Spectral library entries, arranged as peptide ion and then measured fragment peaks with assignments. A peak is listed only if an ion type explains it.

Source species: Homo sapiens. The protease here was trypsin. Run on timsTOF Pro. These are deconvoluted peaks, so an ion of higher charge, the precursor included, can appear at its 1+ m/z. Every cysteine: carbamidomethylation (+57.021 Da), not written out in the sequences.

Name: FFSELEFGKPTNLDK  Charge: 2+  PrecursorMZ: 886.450
(267.147,17.0) [a2]
(295.140,9.3) [b2]
(493.218,9.4) [b4-18]
(511.217,14.8) [b4]
(541.260,8.1) [internal-PTNLD]
(596.312,14.2) [a5]
(606.286,17.0) [b5-18]
(624.295,8.1) [b5]
(687.372,52.0) [y6]
(739.375,24.3) [y13^2]
(753.349,11.1) [b6]
(872.485,28.8) [y8]
(877.941,13.5) [precursor-17^2]
(900.409,16.7) [b7]
(1002.524,7.0) [y9-17]
(1019.554,45.0) [y9]
(1148.607,43.2) [y10]
(1261.681,19.4) [y11]
(1624.821,7.9) [y14]
(1771.902,100.0) [precursor]
Estimated confidence: 99%